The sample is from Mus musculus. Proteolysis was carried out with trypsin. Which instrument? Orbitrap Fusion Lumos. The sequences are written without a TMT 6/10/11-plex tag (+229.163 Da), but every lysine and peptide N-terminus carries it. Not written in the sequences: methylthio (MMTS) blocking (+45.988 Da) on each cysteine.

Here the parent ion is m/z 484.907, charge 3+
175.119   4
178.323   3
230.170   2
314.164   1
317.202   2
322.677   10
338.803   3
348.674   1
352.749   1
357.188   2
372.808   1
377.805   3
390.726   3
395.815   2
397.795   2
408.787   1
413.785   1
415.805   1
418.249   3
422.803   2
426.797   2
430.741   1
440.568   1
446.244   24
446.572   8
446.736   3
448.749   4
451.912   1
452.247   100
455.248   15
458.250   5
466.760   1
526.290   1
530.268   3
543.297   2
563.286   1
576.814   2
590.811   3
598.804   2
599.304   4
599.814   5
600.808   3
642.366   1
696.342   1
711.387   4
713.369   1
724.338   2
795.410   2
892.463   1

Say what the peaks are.
175.119 y(1) | 322.677 y(5)++ | 317.202 b(1) | 446.244 b(2) | 543.297 b(3) | 642.366 b(4) | 530.268 y(4)-NH3 | 314.164 y(5)-NH3++ | 713.369 y(6)-H3PO4 | 357.188 y(6)-H3PO4++ | 455.248 y(8)-H3PO4++ | 711.387 b(5)-H3PO4 | 526.290 b(8)-H3PO4++ | 590.811 b(9)-H3PO4++ | 418.249 a(2) | 452.247 precursor-H3PO4+++ | 230.170 whole tag

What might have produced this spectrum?
SEPVS[+79.9663]PSRER
Est. probability: 0.99
Not ruled out: none

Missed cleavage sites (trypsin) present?
No cut occurred after R8, so the count is 1.

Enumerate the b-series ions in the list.
b1, b2, b3 and b4.

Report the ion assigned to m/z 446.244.
The peak at m/z 446.244 is assigned to b(2), which represents the first 2 residues (SE), charge 1+.

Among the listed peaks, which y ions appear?
y1 and y5.